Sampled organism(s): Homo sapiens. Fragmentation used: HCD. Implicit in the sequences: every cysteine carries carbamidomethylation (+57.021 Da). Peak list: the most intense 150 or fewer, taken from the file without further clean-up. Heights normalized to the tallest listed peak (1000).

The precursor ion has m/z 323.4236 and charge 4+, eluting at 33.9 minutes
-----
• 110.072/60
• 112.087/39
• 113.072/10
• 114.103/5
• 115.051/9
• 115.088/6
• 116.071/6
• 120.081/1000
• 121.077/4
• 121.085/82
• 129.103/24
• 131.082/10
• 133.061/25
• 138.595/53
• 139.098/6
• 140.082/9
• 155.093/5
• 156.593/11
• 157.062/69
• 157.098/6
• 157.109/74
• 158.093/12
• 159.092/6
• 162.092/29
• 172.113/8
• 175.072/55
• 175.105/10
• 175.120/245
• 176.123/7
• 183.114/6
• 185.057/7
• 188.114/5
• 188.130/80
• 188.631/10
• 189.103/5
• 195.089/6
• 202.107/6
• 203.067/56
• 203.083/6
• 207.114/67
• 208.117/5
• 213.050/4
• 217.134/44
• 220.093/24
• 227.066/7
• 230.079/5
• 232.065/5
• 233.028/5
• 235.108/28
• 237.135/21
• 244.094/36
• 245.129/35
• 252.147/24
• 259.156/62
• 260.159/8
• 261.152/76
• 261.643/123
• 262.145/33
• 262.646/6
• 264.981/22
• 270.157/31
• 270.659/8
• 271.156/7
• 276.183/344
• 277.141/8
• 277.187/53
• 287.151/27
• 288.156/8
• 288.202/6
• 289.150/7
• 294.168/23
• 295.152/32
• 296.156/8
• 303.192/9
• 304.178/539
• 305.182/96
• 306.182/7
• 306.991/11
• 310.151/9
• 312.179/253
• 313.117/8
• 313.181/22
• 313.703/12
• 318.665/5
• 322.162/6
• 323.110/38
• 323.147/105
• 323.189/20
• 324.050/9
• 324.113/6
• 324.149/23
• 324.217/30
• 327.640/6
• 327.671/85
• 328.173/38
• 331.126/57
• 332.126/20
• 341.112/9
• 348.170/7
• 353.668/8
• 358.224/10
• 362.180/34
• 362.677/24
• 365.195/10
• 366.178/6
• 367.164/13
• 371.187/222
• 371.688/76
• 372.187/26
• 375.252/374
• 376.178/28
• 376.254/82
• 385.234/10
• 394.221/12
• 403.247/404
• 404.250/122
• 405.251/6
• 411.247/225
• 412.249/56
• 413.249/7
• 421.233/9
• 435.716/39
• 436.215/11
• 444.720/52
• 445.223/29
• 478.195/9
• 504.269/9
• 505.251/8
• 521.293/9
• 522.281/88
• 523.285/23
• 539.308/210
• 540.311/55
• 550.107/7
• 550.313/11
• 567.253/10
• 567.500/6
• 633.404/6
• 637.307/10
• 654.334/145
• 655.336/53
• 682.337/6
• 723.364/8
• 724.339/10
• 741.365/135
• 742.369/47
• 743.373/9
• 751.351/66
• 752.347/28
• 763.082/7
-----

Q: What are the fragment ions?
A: 110.072 [Imm-H], 112.087 [Imm-R-NH3], 120.081 [Imm-F], 121.085 [Imm-F M+1], 156.593 [y2 2+], 157.109 [y1-H2O], 158.093 [y1-NH3], 175.072 [int SD-CO], 175.120 [y1], 176.123 [y1 M+1], 185.057 [int SD-H2O], 203.067 [int SD], 207.114 [int FS-CO], 208.117 [int FS-CO M+1], 235.108 [int FS], 237.135 [int VH], 244.094 [int DQ], 261.643 [y4-NH3 2+], 262.145 [y4-NH3 2+ M+1], 262.646 [y4-NH3 2+ M+2], 270.157 [y4 2+], 270.659 [y4 2+ M+1], 276.183 [a2], 277.187 [a2 M+1], 287.151 [b2-NH3], 288.156 [b2-NH3 M+1], 294.168 [y2-H2O], 295.152 [y2-NH3], 296.156 [y2-NH3 M+1], 304.178 [b2], 305.182 [b2 M+1], 306.182 [b2 M+2], 312.179 [y2], 313.117 [int SDQ-H2O], 313.181 [y2 M+1], 318.665 [y5-H2O 2+], 327.671 [y5 2+], 328.173 [y5 2+ M+1], 331.126 [int SDQ], 332.126 [int SDQ M+1], 362.180 [y6-H2O 2+], 362.677 [y6-NH3 2+], 365.195 [int QVH], 371.187 [y6 2+], 371.688 [y6 2+ M+1], 372.187 [y6 2+ M+2], 375.252 [a3], 376.254 [a3 M+1], 385.234 [b3-H2O], 394.221 [y3-NH3], 403.247 [b3], 404.250 [b3 M+1], 405.251 [b3 M+2], 411.247 [y3], 412.249 [y3 M+1], 413.249 [y3 M+2], 435.716 [y7-H2O 2+], 436.215 [y7-H2O 2+ M+1], 444.720 [y7 2+], 445.223 [y7 2+ M+1], 478.195 [int FSDQ], 521.293 [y4-H2O], 522.281 [y4-NH3], 523.285 [y4-NH3 M+1], 539.308 [y4], 540.311 [y4 M+1], 550.313 [b4], 637.307 [y5-NH3], 654.334 [y5], 655.336 [y5 M+1], 724.339 [y6-NH3], 741.365 [y6], 742.369 [y6 M+1], 743.373 [y6 M+2]

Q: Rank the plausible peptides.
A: RFVFSDQVHR
Posterior probability: 99%

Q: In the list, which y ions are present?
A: y1, y2, y3, y4, y5, y6 and y7.

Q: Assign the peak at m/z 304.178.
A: m/z 304.178 is assigned as b2, that is, the first 2 residues (RF), charge 1+.

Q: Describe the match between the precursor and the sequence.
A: The error is +1.8 ppm, given a calculated m/z of 323.4230.

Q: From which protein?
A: 1-aminocyclopropane-1-carboxylate synthase-like protein 1 (ACCS, Q96QU6), residues 457 to 466.